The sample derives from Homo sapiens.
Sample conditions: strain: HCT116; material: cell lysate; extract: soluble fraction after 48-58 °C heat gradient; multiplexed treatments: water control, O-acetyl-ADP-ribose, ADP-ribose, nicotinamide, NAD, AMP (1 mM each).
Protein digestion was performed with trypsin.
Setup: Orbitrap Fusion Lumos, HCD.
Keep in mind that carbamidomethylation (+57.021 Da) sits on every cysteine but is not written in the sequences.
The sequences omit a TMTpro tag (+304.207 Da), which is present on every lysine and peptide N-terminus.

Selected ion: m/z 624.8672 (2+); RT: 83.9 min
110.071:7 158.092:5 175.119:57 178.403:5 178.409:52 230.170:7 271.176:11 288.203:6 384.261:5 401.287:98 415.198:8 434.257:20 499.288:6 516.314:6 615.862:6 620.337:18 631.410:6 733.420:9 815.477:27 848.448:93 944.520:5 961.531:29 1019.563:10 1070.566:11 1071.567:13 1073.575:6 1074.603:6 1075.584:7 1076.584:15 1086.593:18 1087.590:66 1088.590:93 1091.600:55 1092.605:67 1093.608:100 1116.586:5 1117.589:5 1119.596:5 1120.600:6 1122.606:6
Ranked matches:
* EWLDLLR	99%
Modified residues: only the fixed ones
Molecular formula: C52[13C]7H94N12[15N]2O15
Calculated monoisotopic mass: 1247.7199 Da
Share of listed intensity explained: 41%
Protein: Phosphatidylinositol 3,4,5-trisphosphate 5-phosphatase 2 (INPPL1, O15357)
Protein's organism: Homo sapiens
Peak labels: [(158.09, "y1-NH3"), (175.12, "y1"), (271.18, "y2-NH3"), (288.20, "y2"), (384.26, "y3-NH3"), (401.29, "y3"), (415.20, "internal WLD"), (434.26, "b1"), (499.29, "y4-NH3"), (516.31, "y4"), (615.86, "precursor-H2O²⁺"), (620.34, "b2"), (733.42, "b3"), (815.48, "y6"), (848.45, "b4"), (961.53, "b5")]